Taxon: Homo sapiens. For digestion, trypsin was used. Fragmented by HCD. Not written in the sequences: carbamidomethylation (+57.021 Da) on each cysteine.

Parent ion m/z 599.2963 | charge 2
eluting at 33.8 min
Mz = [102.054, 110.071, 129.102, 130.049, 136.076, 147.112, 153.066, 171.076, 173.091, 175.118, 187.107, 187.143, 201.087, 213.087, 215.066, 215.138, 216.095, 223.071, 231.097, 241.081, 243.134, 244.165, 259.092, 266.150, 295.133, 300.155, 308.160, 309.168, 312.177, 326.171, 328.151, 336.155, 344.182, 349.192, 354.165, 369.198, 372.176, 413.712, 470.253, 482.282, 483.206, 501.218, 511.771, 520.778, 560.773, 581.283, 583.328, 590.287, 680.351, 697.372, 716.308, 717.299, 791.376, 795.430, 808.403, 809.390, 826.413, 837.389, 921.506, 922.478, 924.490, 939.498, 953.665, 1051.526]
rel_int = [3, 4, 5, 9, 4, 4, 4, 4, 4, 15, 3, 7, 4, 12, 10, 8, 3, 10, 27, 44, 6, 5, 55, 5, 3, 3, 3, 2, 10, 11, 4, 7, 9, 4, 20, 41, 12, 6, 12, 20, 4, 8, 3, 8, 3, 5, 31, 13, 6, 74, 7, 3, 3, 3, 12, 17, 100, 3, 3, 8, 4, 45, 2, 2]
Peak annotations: 826.413: y7; 697.372: y6; 259.092: b2; 939.498: y8; 241.081: b2-H2O; 369.198: y3; 583.328: y5; 231.097: a2; 482.282: y4; 354.165: b3-H2O; 809.390: y7-NH3; 175.118: y1; 590.287: p-H2O^2; 470.253: y8^2; 808.403: y7-H2O; 372.176: b3; 312.177: y2; 130.049: a1; 344.182: a3; 922.478: y8-NH3; 520.778: y9^2; 215.138: internal TL; 501.218: b4; 187.143: internal TL-CO; 716.308: b6; 680.351: y6-NH3; 413.712: y7^2; 243.134: internal LE; 349.192: y6^2; 483.206: b4-H2O; 110.071: imm. H; 102.054: imm. E; 511.771: y9-H2O^2
Suggested sequence: [Acetyl]-DTLENTIGHR [99%]
PTMs: acetylation on the N-terminus; Theoretical neutral mass: 1196.5786 Da; Explained intensity: 82%; From protein: Enoyl-CoA delta isomerase 1, mitochondrial (ECI1, P42126); Protein positions: 191-200; Precursor neutral mass: 1196.578 Da